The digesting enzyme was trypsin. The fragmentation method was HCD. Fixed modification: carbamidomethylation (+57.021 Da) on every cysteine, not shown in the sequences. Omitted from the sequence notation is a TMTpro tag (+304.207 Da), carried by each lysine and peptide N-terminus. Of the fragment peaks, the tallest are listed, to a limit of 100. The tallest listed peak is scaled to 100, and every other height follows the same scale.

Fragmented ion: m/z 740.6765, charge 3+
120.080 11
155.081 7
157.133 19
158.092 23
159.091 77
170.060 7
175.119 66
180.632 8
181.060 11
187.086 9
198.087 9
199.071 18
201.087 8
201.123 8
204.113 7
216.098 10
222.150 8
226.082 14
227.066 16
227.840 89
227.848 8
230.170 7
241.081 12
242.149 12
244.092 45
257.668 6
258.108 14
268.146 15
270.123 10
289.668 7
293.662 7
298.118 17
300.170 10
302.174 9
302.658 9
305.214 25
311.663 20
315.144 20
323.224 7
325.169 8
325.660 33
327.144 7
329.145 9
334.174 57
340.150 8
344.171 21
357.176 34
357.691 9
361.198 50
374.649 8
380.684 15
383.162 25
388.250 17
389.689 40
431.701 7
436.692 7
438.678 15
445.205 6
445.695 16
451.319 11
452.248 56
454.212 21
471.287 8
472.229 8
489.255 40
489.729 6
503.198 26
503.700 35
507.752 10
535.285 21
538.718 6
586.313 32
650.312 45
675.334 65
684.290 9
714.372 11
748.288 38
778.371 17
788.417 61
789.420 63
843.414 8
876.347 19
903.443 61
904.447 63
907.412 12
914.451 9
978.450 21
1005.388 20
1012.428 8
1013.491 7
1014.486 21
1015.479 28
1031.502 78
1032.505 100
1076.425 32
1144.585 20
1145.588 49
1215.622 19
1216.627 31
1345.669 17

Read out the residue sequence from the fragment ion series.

The precursor is at m/z 740.6765, its charge is 3+, and its neutral mass is 2219.008 Da.

y ladder, starting at 19.018 for water plus a proton, read from the C-terminus:
y1 175.119: +156.101 = R
y2 361.198: +186.079 = W
y3 489.255: +128.057 = Q
y4 675.334: +186.079 = W
y5 788.417: +113.083 = L/I
y6 903.443: +115.026 = D
y7 1031.502: +128.059 = Q
y8 1144.585: +113.083 = L/I
y9 1215.622: +71.037 = A
Difference between MH+ and the last y ion: 1004.39 = residues left unassigned

The b series goes from the N-terminus, and its starting value is a proton (1.007):
b1 452.248: +451.241 = M(+15.99) with the terminal +304.21
b(n) 748.288: +296.040 = residues left unassigned
b(n) 876.347: +128.059 = Q
b(n) 1005.388: +129.041 = E
b(n) 1076.425: +71.037 = A

These steps get as far as M(ox)[296.040 Da]QEALQDLWQWR, leaving the gaps open. Any L could be I.

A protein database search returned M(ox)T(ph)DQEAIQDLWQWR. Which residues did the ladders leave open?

296.040: T(ph)D, 296.041 by calculation
Peptide mass: 2219.004 Da (calculated).

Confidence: high
Annotated peaks: 1032.505 is y7 13C; 1031.502 is y7; 159.091 is W immonium; 175.119 is y1; 675.334 is y4; 904.447 is y6 13C; 903.443 is y6; 788.417 is y5; 452.248 is b1; 361.198 is y2; 650.312 is b3-98; 489.255 is y3; 748.288 is b3; 357.176 is internal IQD; 1076.425 is b6; 305.214 is cleaved tag; 158.092 is y1-17; 978.450 is b6-98; 344.171 is y2-17; 535.285 is b2-98; 1144.585 is y8; 1005.388 is b5; 1215.622 is y9; 876.347 is b4; 778.371 is b4-98; 907.412 is b5-98; 684.290 is b3-64; 329.145 is internal QEA; 472.229 is y3-17; 1012.428 is b6-64; 1013.491 is y7-18